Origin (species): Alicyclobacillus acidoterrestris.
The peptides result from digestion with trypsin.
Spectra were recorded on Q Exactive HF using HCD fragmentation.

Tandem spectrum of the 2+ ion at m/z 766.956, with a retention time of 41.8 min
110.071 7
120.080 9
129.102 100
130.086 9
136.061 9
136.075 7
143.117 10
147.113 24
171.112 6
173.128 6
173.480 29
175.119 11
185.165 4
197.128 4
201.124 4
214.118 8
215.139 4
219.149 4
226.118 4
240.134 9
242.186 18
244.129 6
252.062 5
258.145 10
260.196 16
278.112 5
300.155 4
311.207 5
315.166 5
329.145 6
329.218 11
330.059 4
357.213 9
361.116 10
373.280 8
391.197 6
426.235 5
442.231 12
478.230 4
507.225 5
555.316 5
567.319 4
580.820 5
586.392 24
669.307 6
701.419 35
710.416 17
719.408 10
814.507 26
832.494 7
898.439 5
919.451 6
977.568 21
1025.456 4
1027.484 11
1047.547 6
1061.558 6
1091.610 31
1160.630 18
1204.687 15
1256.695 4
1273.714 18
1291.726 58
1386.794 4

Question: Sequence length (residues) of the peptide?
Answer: Length: 13 residues.

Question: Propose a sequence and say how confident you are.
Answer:
  IKSLNYLN(+0.98)NVLIK (very likely, 95%)

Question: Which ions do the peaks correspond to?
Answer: y1-H2O at 129.102, y1-NH3 at 130.086, immonium Y at 136.075, y1 at 147.113, internal SL-CO at 173.128, internal SL at 201.124, internal NV at 214.118, b2 at 242.186, y2 at 260.196, internal NY at 278.112, b3-H2O at 311.207, internal SLN at 315.166, internal N(+0.98)NV at 329.145, b3 at 329.218, y3 at 373.280, internal LNY at 391.197, internal LN(+0.98)NV at 442.231, internal SLNY at 478.230, b10 2+ at 580.820, y5 at 586.392, y6 at 701.419, y12 2+ at 710.416, b6 at 719.408, y7 at 814.507, b7 at 832.494, y8 at 977.568, b9 at 1061.558, y9 at 1091.610, b10 at 1160.630, y10 at 1204.687, b11-NH3 at 1256.695, b11 at 1273.714, y11 at 1291.726, b12 at 1386.794

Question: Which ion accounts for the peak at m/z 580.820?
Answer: m/z 580.820 corresponds to b10 2+, i.e. the first 10 residues (IKSLNYLNNV), charge 2+.

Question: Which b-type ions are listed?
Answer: b2, b3, b6, b7, b9, b10, b11 and b12.

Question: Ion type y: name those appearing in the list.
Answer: y1, y2, y3, y5, y6, y7, y8, y9, y10, y11 and y12.